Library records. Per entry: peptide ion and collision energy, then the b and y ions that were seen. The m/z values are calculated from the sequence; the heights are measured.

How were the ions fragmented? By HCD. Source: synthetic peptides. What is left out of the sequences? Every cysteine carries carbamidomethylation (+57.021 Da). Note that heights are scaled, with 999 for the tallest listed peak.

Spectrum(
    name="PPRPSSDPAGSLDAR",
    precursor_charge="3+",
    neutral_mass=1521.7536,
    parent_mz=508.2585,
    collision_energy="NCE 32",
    msms={175.119: (60, "y1"), 195.113: (20, "b2"), 224.637: (20, "b4^2+"), 237.637: (10, "y4^2+"), 246.156: (480, "y2"), 351.214: (20, "b3"), 361.183: (90, "y3"), 369.182: (160, "b7^2+"), 393.709: (360, "y8^2+"), 417.709: (160, "b8^2+"), 453.227: (60, "b9^2+"), 474.267: (90, "y4"), 481.738: (30, "b10^2+"), 525.254: (20, "b11^2+"), 535.299: (60, "b5"), 561.299: (120, "y5"), 618.321: (809, "y6"), 622.331: (90, "b6"), 689.358: (370, "y7"), 713.358: (30, "y14^2+"), 737.358: (999, "b7"), 786.410: (250, "y8"), 834.410: (10, "b8"), 905.448: (30, "b9"), 962.469: (20, "b10")}
)

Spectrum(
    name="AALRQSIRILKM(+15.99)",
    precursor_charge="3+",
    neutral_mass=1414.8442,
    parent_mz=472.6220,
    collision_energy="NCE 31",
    msms={143.081: (30, "b2"), 166.053: (390, "y1"), 294.148: (40, "y2"), 407.232: (10, "y3"), 412.267: (30, "b4"), 448.775: (110, "b8^2+"), 502.800: (20, "y8^2+"), 505.317: (80, "b9^2+"), 561.859: (260, "b10^2+"), 625.906: (999, "b11^2+"), 637.392: (20, "y10^2+"), 672.911: (30, "y11^2+")}
)

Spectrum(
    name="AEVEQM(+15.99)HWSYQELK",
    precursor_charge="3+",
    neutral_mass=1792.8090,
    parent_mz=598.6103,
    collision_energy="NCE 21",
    msms={201.087: (350, "b2"), 260.197: (20, "y2"), 300.155: (50, "b3"), 429.198: (20, "b4"), 545.769: (10, "y8^2+"), 619.287: (40, "y9^2+"), 680.361: (10, "y5"), 683.316: (80, "y10^2+"), 747.838: (320, "y11^2+"), 767.393: (20, "y6"), 767.817: (10, "b12^2+"), 797.372: (999, "y12^2+"), 861.893: (70, "y13^2+")}
)

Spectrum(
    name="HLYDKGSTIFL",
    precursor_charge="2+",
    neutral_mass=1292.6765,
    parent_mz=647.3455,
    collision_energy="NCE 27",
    msms={132.102: (71, "y1"), 251.150: (999, "b2"), 279.170: (803, "y2"), 392.254: (36, "y3"), 401.198: (36, "b7^2+"), 414.214: (143, "b3"), 451.722: (125, "b8^2+"), 508.264: (482, "b9^2+"), 529.241: (125, "b4"), 581.798: (642, "b10^2+"), 657.336: (178, "b5"), 714.357: (71, "b6"), 801.389: (89, "b7"), 880.477: (89, "y8"), 902.437: (107, "b8"), 1015.521: (606, "b9"), 1043.541: (910, "y9"), 1156.625: (285, "y10"), 1162.589: (71, "b10")}
)

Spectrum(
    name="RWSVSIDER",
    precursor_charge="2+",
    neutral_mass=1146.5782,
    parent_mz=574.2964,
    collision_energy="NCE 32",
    msms={175.119: (303, "y1"), 304.162: (999, "y2"), 616.320: (30, "b5"), 729.404: (61, "b6"), 805.405: (61, "y7"), 844.431: (726, "b7"), 973.474: (91, "b8"), 991.484: (121, "y8")}
)

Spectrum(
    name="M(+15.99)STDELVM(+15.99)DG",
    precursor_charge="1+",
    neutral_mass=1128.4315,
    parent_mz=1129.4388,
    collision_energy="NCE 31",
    msms={235.075: (470, "b2"), 338.102: (789, "y3"), 437.170: (460, "y4"), 451.149: (549, "b4"), 580.192: (999, "b5"), 693.276: (420, "b6"), 792.344: (430, "b7")}
)